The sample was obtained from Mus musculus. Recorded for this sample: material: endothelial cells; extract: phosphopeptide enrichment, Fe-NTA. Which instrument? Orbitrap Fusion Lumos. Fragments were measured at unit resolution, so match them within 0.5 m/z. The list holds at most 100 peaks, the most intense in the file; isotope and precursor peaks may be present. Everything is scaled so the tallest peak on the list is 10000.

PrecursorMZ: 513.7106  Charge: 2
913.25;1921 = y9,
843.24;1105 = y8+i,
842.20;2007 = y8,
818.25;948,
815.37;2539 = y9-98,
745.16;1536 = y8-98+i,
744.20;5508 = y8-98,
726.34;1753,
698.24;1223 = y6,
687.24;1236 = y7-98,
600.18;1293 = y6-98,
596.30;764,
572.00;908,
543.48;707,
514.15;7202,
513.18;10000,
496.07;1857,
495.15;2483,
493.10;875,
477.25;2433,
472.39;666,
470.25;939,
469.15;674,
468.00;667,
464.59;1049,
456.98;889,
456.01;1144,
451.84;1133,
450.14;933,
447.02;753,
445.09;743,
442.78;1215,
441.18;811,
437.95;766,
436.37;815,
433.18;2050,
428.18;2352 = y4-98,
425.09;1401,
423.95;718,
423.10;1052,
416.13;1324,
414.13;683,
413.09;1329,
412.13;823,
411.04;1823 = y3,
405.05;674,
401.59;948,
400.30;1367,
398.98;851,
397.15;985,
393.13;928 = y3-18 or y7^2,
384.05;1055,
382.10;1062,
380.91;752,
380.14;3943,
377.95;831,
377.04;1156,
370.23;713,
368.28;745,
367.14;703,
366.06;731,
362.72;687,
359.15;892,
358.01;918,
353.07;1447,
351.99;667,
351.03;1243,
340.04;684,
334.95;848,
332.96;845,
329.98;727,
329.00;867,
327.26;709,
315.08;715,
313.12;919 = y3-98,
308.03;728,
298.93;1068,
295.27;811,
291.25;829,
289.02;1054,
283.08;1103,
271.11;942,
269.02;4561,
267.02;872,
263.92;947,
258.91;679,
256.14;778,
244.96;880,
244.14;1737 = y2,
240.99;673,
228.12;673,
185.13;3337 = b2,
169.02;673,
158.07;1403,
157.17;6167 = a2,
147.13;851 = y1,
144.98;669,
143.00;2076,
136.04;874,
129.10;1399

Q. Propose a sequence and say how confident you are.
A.
1. LAGSGDDS(ph)PK (firm)

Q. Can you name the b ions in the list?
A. b2.

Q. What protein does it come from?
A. Phostensin (Ppp1r18, Q8BQ30), residues 205 to 214.

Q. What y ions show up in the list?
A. y1, y2, y3, y6, y8 and y9.